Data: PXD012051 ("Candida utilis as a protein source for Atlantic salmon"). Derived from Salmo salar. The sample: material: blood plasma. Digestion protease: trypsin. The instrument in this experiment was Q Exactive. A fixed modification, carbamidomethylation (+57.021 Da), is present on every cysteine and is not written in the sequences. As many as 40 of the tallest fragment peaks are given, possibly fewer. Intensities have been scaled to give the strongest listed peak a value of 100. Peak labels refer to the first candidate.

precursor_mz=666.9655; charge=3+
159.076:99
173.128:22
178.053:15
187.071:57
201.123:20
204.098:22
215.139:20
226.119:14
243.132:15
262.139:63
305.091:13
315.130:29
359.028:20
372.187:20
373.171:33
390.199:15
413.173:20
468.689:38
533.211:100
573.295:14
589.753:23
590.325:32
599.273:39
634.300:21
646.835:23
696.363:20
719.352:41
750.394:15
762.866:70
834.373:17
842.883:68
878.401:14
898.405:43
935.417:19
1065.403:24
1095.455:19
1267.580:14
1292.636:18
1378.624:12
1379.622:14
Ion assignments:
| m/z | ion |
|---|---|
| 262.139 | y2 |
| 390.199 | y3 |
| 1267.580 | y10 |
| 634.300 | y10^2 |
| 719.352 | y12^2 |
| 762.866 | y13^2 |
| 842.883 | y14^2 |
| 187.071 | b2 |
| 315.130 | b3 |
| 372.187 | y3-18 |
| 373.171 | y3-17 |
| 834.373 | y14-17^2 |
| 898.405 | y15-17^2 |
| 159.076 | a2 |
| 173.128 | internal-SL-28 |
| 201.123 | internal-SL |
| 305.091 | internal-CSG |
Candidate peptides: {"DAQCSGLQDRYDSLQDK": "99%"}
Formula: C80H127N25O33S
Precursor error: -0.1 ppm
Cleavages seen: 7 of 16
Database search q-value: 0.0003
Neutral mass: 1997.875 Da